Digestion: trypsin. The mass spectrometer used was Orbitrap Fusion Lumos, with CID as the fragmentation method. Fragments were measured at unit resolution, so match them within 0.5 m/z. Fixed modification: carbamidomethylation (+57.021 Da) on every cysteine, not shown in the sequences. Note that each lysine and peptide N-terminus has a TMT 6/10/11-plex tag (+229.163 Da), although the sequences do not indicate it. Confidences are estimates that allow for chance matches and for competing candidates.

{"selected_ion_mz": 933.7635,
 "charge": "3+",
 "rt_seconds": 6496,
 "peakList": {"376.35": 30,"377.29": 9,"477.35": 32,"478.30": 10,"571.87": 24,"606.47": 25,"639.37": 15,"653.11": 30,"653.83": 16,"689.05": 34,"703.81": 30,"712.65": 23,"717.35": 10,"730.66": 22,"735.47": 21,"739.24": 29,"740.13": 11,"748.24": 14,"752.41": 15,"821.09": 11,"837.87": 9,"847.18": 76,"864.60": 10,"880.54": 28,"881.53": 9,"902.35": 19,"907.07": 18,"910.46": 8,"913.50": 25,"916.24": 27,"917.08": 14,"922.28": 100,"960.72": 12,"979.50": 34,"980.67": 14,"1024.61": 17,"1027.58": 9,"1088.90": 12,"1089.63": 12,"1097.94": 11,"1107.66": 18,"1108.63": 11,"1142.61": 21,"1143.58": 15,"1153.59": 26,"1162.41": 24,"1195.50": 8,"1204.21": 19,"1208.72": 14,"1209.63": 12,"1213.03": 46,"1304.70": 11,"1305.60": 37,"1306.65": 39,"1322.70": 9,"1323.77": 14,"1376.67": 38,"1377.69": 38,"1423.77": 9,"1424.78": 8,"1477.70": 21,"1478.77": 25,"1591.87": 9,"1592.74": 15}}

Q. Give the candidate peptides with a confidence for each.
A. YDMLQM[Oxidation]DYATNTQDEEETK
Est. probability: 0.99

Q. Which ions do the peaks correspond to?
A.
376.35	y1
477.35	y2
606.47	y3
735.47	y4
864.60	y5
979.50	y6
1107.66	y7
1208.72	y8
1322.70	y9
1423.77	y10
712.65	y10(2+)
748.24	y11(2+)
960.72	y14(2+)
1024.61	y15(2+)
1204.21	y18(2+)
639.37	b3
752.41	b4
880.54	b5
1027.58	b6
1142.61	b7
1305.60	b8
1376.67	b9
689.05	b9(2+)
1477.70	b10
1591.87	b11
847.18	b12(2+)
910.46	b13(2+)
1089.63	y7-H2O
1304.70	y9-H2O
377.29	y1 isotope
478.30	y2 isotope
881.53	b5 isotope
980.67	y6 isotope
1108.63	y7 isotope
1143.58	b7 isotope
1209.63	y8 isotope
1377.69	b9 isotope
1424.78	y10 isotope

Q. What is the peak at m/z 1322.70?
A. That peak, m/z 1322.70, is y9: the last 9 residues (NTQDEEETK), charge 1+.

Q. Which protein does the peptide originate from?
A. Poly [ADP-ribose] polymerase 2 (PARP2, Q9UGN5), residues 201 to 219.